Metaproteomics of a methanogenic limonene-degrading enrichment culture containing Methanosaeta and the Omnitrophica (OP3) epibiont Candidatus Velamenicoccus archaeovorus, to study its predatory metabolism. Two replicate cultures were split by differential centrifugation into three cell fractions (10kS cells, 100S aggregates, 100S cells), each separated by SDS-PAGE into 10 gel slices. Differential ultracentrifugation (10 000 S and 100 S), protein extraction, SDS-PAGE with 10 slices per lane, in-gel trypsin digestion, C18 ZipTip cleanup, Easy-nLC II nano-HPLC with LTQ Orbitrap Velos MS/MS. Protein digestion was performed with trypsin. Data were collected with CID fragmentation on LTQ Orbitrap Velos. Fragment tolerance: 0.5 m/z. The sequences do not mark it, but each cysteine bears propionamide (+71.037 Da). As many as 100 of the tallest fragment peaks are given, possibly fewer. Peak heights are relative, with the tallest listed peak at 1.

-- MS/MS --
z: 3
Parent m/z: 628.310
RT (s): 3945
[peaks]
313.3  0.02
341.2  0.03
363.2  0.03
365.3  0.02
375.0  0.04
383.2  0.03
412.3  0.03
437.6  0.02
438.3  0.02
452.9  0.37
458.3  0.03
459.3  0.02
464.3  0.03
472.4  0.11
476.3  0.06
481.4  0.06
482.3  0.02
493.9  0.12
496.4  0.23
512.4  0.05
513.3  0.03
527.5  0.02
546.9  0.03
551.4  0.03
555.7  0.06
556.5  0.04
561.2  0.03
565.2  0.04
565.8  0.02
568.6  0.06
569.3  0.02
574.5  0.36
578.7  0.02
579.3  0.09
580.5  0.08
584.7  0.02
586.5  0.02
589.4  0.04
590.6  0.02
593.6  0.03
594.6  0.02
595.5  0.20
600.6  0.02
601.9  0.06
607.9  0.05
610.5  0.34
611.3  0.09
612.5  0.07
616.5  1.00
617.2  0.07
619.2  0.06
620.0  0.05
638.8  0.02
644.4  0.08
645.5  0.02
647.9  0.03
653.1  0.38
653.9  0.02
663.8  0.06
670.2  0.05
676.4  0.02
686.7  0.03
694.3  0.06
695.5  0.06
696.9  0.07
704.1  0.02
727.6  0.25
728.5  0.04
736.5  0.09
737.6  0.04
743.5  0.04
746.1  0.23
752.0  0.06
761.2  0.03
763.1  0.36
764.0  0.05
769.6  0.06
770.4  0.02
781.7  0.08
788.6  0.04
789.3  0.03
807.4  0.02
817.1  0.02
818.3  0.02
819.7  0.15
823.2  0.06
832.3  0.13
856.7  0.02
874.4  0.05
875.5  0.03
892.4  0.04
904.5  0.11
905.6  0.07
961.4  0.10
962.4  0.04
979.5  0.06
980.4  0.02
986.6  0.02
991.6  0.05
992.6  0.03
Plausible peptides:
- GYTAWDPTSPAFIIESK [firm, 99%]
Modifications: none
Elemental formula: C88H127N19O27
Calculated mass: 1881.9149 Da
Share of listed intensity explained: 37%
Cleavages seen: 12 of 16
Observed mass: 1881.908 Da
Stretches of unproven order: G1-Y2, P7-T8, E15-K17
Peak assignments:
- 363.2: y3
- 476.3: y4
- 589.4: y5
- 736.5: y6
- 807.4: y7
- 904.5: y8
- 452.9: y8^2+
- 991.6: y9
- 496.4: y9^2+
- 595.5: y11^2+
- 653.1: y12^2+
- 746.1: y13^2+
- 781.7: y14^2+
- 832.3: y15^2+
- 579.3: b5
- 694.3: b6
- 892.4: b8
- 979.5: b9
- 574.5: b11^2+
- 961.4: b9-H2O
- 737.6: y6 isotope
- 905.6: y8 isotope
- 962.4: b9-H2O isotope
- 980.4: b9 isotope
- 992.6: y9 isotope